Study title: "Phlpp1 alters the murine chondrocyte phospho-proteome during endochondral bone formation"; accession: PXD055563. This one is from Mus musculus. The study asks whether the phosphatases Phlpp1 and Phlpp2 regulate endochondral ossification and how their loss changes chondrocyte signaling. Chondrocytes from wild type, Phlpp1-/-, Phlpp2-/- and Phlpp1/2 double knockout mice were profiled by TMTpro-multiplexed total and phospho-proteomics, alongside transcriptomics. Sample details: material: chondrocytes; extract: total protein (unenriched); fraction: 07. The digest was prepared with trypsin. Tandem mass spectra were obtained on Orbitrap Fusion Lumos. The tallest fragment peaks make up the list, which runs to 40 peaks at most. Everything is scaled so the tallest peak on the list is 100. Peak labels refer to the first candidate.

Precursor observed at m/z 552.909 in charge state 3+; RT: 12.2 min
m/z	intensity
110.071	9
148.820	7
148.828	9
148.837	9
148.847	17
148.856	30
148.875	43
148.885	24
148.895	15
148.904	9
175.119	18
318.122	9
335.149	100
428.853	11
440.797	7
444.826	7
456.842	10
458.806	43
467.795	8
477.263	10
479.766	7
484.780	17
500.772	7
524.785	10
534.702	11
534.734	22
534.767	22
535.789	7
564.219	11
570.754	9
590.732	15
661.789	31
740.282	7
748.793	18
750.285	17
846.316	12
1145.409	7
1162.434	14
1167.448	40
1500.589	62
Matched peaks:
  175.119 y1 +R
  335.149 y2 +C[Carbamidomethyl]
  564.219 y4 +ND
  750.285 y6 +GE
  590.732 y9(2+) +C[Carbamidomethyl]NR
  477.263 b2 +[TMTpro]-GN[Deamidated]
  661.789 b9(2+)
  318.122 y2-NH3
Likeliest peptide: [TMTpro]-GN[Deamidated]C[Carbamidomethyl]NRGENDC[Carbamidomethyl]R
Confidence in the match: 98%
Other possibilities: none
Modifications: a TMTpro tag on the N-terminus, deamidation on N2, carbamidomethylation on C3 and carbamidomethylation on C10; Elemental formula: C55[13C]7H102N22[15N]2O25S2; Calculated mass: 1655.7065 Da; From protein: Muscleblind-like protein 1 (Mbnl1, Q9JKP5); Organism: Mus musculus